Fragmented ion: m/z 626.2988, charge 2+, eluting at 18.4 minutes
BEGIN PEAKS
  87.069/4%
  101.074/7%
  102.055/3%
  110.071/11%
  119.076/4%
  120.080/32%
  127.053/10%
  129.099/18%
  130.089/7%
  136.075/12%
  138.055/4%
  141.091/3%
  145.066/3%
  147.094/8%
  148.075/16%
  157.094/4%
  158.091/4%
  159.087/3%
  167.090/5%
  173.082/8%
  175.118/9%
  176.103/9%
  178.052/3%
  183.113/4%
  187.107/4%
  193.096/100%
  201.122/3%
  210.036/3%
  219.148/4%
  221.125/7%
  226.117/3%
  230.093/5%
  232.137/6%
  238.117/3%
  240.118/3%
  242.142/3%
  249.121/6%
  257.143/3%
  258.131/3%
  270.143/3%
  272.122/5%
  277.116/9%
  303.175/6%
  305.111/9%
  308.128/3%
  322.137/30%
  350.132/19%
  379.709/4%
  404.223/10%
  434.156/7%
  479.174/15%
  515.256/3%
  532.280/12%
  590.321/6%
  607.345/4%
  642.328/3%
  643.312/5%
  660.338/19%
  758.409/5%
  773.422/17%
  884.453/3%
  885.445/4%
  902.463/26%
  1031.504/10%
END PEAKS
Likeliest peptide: [Carbamidomethyl]-YEELQQTAGR - 0.85; else other - 0.15
PTMs: carbamidomethylation on the N-terminus
Calculated monoisotopic mass: 1250.5891 Da
Matched intensity: 55%
Bonds covered: 9 of 9
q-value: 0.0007
Precursor neutral mass: 1250.583 Da
Order not fixed by the main ion series: none
Peaks accounted for: y_1 at 175.118 | y_2 at 232.137 | y_3 at 303.175 | y_4 at 404.223 | y_5 at 532.280 | y_6 at 660.338 | y_7 at 773.422 | y_8 at 902.463 | y_9 at 1031.504 | b_2 at 350.132 | b_3 at 479.174 | y_1-NH3 at 158.091 | y_5-NH3 at 515.256 | y_5-NH3²⁺ at 258.131 | y_6-H2O at 642.328 | y_6-NH3 at 643.312 | y_8-H2O at 884.453 | y_8-NH3 at 885.445 | a_1 at 193.096 | a_2 at 322.137 | immonium E at 102.055 | immonium Y at 136.075

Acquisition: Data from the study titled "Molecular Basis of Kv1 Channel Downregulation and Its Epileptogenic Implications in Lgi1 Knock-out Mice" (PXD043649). Sampled organism(s): Mus musculus. The sample: extract: anti-Kv1.2 immunoprecipitate (CHAPS-solubilised). The peptides come from proteins digested with trypsin. What were the spectra measured on? Q Exactive.